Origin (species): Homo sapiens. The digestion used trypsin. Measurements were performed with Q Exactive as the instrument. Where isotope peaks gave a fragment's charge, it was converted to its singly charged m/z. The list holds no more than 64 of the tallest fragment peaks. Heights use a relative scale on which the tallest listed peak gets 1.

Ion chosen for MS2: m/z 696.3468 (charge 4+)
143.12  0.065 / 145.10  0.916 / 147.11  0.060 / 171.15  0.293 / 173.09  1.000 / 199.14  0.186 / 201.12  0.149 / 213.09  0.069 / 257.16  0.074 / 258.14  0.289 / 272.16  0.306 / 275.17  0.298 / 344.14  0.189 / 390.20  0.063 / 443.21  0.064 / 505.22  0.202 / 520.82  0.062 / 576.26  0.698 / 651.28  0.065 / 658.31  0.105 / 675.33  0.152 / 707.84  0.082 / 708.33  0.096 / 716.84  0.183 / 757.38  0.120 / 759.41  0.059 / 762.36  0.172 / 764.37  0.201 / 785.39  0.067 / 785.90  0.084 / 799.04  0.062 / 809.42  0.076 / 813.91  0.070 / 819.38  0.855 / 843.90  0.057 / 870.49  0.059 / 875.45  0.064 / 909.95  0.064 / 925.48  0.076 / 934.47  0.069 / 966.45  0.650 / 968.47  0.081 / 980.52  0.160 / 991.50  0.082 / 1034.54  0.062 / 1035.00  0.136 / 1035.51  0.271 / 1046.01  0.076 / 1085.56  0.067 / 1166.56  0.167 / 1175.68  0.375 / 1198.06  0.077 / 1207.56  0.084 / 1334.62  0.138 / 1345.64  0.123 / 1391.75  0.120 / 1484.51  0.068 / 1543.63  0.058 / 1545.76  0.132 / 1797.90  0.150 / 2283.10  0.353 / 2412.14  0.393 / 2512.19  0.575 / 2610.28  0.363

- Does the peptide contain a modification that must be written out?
  Nope.

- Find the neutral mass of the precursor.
  2781.358 Da = 4 × (m/z − 1.00728).

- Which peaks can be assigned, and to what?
  147.11 y1 +K | 275.17 y2 +Q | 390.20 y3 +D | 505.22 y4 +D | 576.26 y5 +A | 675.33 y6 +V | 762.36 y7 +S | 819.38 y8 +G | 966.45 y9 +F | 1166.56 y11 +SL | 716.84 y13++ +HE | 1545.76 y14 +L | 991.50 y17++ +WHL | 1035.00 y18++ +S | 2283.10 y20 +DV | 2412.14 y21 +E | 2610.28 y23 +VV | 173.09 b2 +TA | 272.16 b3 +V | 257.16 y2-H2O | 258.14 y2-NH3 | 658.31 y6-NH3 | 707.84 y13-H2O++ | 708.33 y13-NH3++ | 764.37 y14-H2O++ | 1198.06 y21-NH3++ | 145.10 a2 | 171.15 int VV-CO | 199.14 int VV | 201.12 int SL | 344.14 int VED | 443.21 int VVED

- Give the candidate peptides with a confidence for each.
  TAVVEDVSWHLLHESLFGSVADDQK [secure]